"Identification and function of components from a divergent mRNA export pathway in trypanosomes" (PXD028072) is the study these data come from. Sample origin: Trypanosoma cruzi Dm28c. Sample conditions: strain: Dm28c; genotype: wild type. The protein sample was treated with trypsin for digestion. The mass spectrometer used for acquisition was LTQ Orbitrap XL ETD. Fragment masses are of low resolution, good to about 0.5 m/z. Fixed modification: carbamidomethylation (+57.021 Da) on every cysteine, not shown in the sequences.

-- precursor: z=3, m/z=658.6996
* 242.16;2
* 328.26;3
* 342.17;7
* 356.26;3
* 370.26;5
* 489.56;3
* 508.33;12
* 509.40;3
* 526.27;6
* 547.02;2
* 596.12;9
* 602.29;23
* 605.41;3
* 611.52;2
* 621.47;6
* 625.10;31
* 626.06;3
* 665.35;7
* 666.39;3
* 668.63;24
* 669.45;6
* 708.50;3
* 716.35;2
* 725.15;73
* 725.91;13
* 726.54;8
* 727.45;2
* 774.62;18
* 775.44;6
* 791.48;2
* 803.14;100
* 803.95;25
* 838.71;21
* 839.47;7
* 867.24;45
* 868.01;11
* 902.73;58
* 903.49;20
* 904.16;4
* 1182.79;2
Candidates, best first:
1. GIAGAGVLSGVDALKPMYVR, 0.99
PTMs: none
Species: Trypanosoma cruzi
Neutral mass: 1973.077 Da
Stretches of unproven order: G1-I2, G10-V11, A13-K15, P16-R20
Assigned peaks:
* 242.16 = b3
* 342.17 = a5
* 370.26 = b5
* 489.56 = y8++
* 508.33 = b7-H2O
* 509.40 = b7-H2O isotope
* 526.27 = b7
* 547.02 = y9++
* 596.12 = y10++ or y18-H2O+++
* 602.29 = y18+++
* 621.47 = b8-H2O
* 625.10 = y11++
* 665.35 = y5
* 666.39 = y5 isotope
* 668.63 = y12++
* 708.50 = b9-H2O
* 725.15 = y13++
* 726.54 = b9
* 727.45 = b9 isotope
* 774.62 = y14++
* 803.14 = y15++
* 838.71 = y16++
* 867.24 = y17++
* 902.73 = y18++